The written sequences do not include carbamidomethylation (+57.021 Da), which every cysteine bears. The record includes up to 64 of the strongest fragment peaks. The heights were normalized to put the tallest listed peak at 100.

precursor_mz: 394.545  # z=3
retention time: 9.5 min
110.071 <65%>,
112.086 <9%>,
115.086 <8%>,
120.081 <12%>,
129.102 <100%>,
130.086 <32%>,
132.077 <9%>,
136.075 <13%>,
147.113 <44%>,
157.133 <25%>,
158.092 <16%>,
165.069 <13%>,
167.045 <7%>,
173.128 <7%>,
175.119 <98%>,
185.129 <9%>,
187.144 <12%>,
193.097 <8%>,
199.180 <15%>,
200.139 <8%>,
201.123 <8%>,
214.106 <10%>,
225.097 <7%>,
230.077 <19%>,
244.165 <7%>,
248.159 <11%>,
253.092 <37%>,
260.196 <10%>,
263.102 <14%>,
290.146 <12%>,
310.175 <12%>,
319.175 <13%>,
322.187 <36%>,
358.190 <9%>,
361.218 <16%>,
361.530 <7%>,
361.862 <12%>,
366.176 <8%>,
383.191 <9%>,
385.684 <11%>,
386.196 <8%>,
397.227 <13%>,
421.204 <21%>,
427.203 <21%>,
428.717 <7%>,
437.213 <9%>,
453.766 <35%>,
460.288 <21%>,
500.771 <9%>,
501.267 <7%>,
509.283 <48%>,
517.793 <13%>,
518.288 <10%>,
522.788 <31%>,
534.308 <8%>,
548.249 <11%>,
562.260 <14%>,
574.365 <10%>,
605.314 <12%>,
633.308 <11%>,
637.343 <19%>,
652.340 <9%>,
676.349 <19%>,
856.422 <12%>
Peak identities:
110.071  imm. H
112.086  imm. R-NH3
158.092  y1-NH3
175.119  y1
214.106  y3++
290.146  y2
310.175  y5-H2O++
319.175  y5++
366.176  LHD internal
397.227  y6++
427.203  y3
453.766  y7++
509.283  y8-NH3++
517.793  y8++
637.343  y5
Best hit: M[Oxidation]QIRPLHDR
Probability correct: 99%
Other candidates: none found
PTMs: oxidation on M1
Molecular formula: C49H84N18O14S
Theoretical neutral mass: 1180.6135 Da
Explained intensity: 34%
Cleavages seen: 7 of 8
Precursor neutral mass: 1180.613 Da

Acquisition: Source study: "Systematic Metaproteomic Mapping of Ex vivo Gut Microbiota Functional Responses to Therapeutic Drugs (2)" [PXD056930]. Sample conditions: organism: human gut metagenome; material: feces (ex vivo cultured gut microbiota). The enzyme used for digestion was trypsin. These are HCD spectra acquired on Orbitrap Exploris 480.